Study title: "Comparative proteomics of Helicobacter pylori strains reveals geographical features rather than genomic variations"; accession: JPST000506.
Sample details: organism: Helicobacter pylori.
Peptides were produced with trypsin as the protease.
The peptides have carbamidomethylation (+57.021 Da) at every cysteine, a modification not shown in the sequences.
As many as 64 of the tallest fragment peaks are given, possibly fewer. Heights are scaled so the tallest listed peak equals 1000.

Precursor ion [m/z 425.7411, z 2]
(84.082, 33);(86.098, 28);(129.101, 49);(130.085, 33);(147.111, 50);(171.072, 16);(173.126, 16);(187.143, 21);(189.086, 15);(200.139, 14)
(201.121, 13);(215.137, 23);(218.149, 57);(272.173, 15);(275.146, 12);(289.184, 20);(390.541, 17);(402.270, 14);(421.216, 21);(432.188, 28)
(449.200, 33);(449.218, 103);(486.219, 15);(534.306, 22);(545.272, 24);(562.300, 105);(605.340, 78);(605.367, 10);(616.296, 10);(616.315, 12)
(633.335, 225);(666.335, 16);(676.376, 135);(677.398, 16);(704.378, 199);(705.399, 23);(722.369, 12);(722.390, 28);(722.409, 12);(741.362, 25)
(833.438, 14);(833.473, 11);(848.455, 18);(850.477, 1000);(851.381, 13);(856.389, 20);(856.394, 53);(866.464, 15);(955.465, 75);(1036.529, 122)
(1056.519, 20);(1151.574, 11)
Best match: RYEIAAK
Assignment confidence: probable
Modifications: none | Intensity explained: 76% | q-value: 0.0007 | Source protein: Ferric uptake regulation protein (fur, O25671) | Protein's organism: Helicobacter pylori
Annotation: 850.477 [p], 633.335 [b5], 704.378 [b6], 676.376 [y6-H2O], 562.300 [b4], 449.218 [b3], 605.340 [a5], 218.149 [y2], 147.111 [y1], 129.101 [y1-H2O], 130.085 [y1-NH3], 84.082 [imm. K-NH3], 86.098 [imm. L/I], 432.188 [b3-NH3], 545.272 [b4-NH3], 534.306 [a4], 421.216 [a3], 289.184 [y3], 200.139 [y2-H2O], 402.270 [y4], 201.121 [y2-NH3], 616.315 [b5-NH3]